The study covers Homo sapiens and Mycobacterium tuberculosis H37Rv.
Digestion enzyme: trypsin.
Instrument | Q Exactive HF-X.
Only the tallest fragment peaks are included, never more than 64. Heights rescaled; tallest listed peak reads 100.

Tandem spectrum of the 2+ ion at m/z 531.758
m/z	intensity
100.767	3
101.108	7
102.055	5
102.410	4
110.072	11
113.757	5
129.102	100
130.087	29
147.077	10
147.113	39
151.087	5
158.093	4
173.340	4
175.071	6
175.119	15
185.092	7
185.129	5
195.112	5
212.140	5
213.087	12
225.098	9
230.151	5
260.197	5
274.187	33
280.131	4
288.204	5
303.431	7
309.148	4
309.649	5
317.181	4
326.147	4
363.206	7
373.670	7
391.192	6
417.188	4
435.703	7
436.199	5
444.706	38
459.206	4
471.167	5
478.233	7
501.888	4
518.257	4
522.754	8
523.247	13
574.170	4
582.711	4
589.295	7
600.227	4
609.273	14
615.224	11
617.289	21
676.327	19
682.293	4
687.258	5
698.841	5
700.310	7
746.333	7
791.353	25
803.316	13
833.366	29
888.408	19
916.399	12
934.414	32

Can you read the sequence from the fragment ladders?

For the precursor at m/z 531.758 in charge state 2+, the neutral mass is 1061.501 Da.

Stepping through the y ions from the C-terminus, beginning from water plus a proton (19.018):
y1 147.113: +128.095 = K
y2 260.197: +113.084 = L/I
y3 363.206: +103.009 = C
y4 478.233: +115.027 = D
y5 609.273: +131.040 = M
y6 746.333: +137.060 = H
y7 833.366: +87.033 = S
y8 934.414: +101.048 = T
The gap from the last y ion to the whole peptide (MH+) is 128.09, which corresponds to K

In the b series, reading runs from the N-terminus and begins at a proton (1.007):
b2 230.151: +229.144 = a gap that could be K + T
b3 317.181: +87.030 = S
b ion 700.310: +383.129 = residues left unassigned
b ion 803.316: +103.006 = C
b ion 916.399: +113.083 = L/I
From: last b ion; to: whole peptide (MH+ - H2O); difference: 128.10 = K

The spectrum matches KTSHMDCIK, whose calculated mass is 1061.500 Da. The mass differences alone cannot distinguish L from I.

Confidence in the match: 0.99
Peak identities:
y1-H2O	129.10
y1	147.11
y8	934.41
y7	833.37
y1-NH3	130.09
a8	888.41
y5	609.27
precursor-NH3++	523.25
b7	803.32
b8	916.40
imm(H)	110.07
precursor-H2O++	522.75
y3	363.21
y6++	373.67
y4	478.23
b6	700.31
a1	101.11
y6	746.33
y2	260.20
b2	230.15
b2-H2O	212.14
int SHMD	471.17
y7++	417.19
int TSH	326.15
b6-H2O	682.29
b3	317.18